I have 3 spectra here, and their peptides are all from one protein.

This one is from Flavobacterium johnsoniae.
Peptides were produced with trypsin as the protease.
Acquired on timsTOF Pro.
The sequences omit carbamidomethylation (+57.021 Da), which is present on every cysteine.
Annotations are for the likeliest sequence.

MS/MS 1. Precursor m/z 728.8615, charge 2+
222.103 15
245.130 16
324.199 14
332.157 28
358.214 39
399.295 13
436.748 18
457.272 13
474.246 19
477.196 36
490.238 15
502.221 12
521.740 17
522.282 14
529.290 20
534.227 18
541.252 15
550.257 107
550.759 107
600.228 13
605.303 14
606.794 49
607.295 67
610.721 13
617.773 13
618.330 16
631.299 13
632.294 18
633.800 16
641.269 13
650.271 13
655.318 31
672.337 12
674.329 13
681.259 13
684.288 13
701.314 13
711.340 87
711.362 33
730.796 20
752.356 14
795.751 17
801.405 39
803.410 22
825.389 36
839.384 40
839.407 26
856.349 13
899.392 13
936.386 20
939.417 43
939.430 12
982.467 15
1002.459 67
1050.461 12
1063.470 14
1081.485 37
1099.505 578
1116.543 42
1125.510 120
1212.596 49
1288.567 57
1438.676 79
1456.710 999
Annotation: 752.356: y6, 839.384: y7, 1002.459: y8, 1099.505: y9, 550.257: y9²⁺, 1212.596: y10, 606.794: y10²⁺, 655.318: y11²⁺, 245.130: b2, 358.214: b3, 618.330: b5, 605.303: y5-H2O, 1081.485: y9-H2O, 541.252: y9-H2O²⁺, 1456.710: parent, 477.196: PYSE internal, 550.759: y9²⁺ 13C, 607.295: y10²⁺ 13C
Top candidate: FPIPYSEFNNTK
ID confidence: near certain, 99%
Other candidates: n/a

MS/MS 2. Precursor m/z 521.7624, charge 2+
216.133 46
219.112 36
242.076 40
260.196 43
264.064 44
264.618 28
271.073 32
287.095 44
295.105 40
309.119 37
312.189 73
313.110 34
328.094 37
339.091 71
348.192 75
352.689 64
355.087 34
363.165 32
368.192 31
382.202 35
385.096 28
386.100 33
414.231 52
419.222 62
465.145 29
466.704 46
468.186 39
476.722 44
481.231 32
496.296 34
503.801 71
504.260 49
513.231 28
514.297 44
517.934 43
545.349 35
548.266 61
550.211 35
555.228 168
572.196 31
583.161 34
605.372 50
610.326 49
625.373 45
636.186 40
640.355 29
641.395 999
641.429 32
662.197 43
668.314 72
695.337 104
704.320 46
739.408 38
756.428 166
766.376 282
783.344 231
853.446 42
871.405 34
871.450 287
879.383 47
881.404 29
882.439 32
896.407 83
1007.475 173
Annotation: 260.196: y2, 641.395: y6, 756.428: y7, 871.450: y8, 287.095: b3, 896.407: b9, 853.446: y8-H2O, 385.096: b4-NH3, 879.383: b9-NH3
Top candidate: GNDDPNGLLK
ID confidence: near certain, 99%
Other candidates: n/a

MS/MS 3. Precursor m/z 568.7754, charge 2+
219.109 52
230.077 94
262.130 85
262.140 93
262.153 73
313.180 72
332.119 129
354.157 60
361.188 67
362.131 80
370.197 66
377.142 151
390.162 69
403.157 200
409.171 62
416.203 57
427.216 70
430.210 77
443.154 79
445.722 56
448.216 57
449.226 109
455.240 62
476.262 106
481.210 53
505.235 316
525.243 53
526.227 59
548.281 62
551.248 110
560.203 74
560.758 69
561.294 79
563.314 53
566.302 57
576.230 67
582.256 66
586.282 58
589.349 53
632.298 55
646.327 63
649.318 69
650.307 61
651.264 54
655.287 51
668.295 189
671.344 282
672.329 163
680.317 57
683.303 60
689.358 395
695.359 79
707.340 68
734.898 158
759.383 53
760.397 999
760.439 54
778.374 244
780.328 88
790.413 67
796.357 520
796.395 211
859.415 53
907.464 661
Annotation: 262.140: y2, 448.216: y3, 561.294: y4, 689.358: y5, 760.397: y6, 907.464: y7, 230.077: b2, 377.142: b3, 430.210: y3-H2O, 671.344: y5-H2O, 672.329: y5-NH3, 445.722: y7-NH3²⁺
Top candidate: DNFAQLWDK
ID confidence: near certain, 99%
Other candidates: n/a

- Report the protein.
  Starch-binding associating with outer membrane (SAMN05444388_101373, A0A1M5GES7).

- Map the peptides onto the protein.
  DNFAQLWDK (259-267), GNDDPNGLLK (362-371), FPIPYSEFNNTK (493-504).

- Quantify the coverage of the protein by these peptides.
  6% (31 of 511 residues).